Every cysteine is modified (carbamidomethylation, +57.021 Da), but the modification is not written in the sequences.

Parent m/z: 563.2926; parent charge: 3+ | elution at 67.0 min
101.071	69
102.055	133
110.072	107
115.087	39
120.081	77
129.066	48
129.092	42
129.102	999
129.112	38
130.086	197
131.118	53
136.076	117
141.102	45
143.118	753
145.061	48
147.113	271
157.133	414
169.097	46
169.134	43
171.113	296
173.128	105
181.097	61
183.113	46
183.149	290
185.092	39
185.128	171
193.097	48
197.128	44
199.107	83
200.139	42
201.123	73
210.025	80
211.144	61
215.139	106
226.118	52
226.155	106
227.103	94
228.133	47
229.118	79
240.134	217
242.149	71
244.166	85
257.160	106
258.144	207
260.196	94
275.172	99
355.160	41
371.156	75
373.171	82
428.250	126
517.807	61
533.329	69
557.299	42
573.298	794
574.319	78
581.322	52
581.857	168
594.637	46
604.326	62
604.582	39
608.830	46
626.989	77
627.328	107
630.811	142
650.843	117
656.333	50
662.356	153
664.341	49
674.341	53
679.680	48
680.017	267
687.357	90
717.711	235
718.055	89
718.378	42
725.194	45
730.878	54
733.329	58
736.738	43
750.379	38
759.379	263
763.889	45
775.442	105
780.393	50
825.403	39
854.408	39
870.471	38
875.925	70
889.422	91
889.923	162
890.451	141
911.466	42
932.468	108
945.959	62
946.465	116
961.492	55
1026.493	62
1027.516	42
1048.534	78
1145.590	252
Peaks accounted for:
ion	m/z
y1	147.113
y6	662.356
y7	775.442
y10	1048.534
y11	1145.590
y11^2	573.298
y12^2	630.811
y13^2	687.357
y14^2	730.878
y15^2	759.379
b2	171.113
b3	228.133
b5	428.250
y1-H2O	129.102
y1-NH3	130.086
y15-H2O^2	750.379
b9-H2O	780.393
a2	143.118
a3	200.139
int. GSL-H2O	240.134
int. GSL	258.144
int. DPSA	371.156
int. GSLD	373.171
Imm-Q	101.071
Imm-R	129.112
Match: AVGSLDPSADLSSQRGK
Match probability: 0.99
Other contenders: nothing close
Modified residues: none
Formula: C69H118N22O27
Precursor error: +1.4 ppm
Share of listed intensity explained: 46%
Bond coverage: 9 of 16
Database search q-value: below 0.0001

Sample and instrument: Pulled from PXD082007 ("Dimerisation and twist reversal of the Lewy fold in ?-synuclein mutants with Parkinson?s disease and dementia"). Species: Homo sapiens. Sarkosyl-insoluble pellets dissolved in hexafluoroisopropanol, dried, reduced/alkylated in urea, digested with Lys-C then trypsin, desalted on C18/Poros R3 stage tips; label-free LC-MS/MS on Q Exactive Plus Orbitrap. Sample conditions: material: brain; extract: sarkosyl-insoluble fraction; clinical group: Parkinson's disease; method: label-free LC-MS/MS, Q Exactive Plus. Proteins were cut into peptides with trypsin. The fragments were produced by HCD.